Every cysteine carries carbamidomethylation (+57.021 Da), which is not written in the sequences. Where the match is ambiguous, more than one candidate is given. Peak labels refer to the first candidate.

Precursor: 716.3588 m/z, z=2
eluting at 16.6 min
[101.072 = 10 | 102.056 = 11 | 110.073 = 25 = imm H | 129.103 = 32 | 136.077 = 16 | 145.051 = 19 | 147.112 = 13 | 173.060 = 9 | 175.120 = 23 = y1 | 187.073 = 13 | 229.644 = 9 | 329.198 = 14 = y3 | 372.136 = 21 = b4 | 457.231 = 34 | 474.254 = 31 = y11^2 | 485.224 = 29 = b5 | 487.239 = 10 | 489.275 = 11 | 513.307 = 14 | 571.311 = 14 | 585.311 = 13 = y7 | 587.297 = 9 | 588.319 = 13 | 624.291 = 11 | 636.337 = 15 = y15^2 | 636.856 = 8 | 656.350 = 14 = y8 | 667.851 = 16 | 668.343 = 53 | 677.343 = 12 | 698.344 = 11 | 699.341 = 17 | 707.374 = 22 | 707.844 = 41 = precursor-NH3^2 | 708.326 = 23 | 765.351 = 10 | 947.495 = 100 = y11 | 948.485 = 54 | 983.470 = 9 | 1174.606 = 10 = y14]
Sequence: CPGGLPGHAGGAAPGR
Est. probability: 0.99
Mods: only the fixed ones; Precursor error: +13.5 ppm; Share of listed intensity explained: 41%; Bond coverage: 8 of 15; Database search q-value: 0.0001; Protein match: Tumor suppressor ARF (CDKN2A, Q8N726); Protein positions: 100-115; Taxon: Homo sapiens; Precursor neutral mass: 1430.703 Da; Order not shown by the fragments: P6-H8, G10-A13, P14-G15

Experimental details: Organism(s): Homo sapiens. Recorded for this sample: strain: HK-2; material: cells; treatment: sodium oxalate. Proteolysis was carried out with trypsin. Acquisition details: instrument Q Exactive, fragmentation HCD.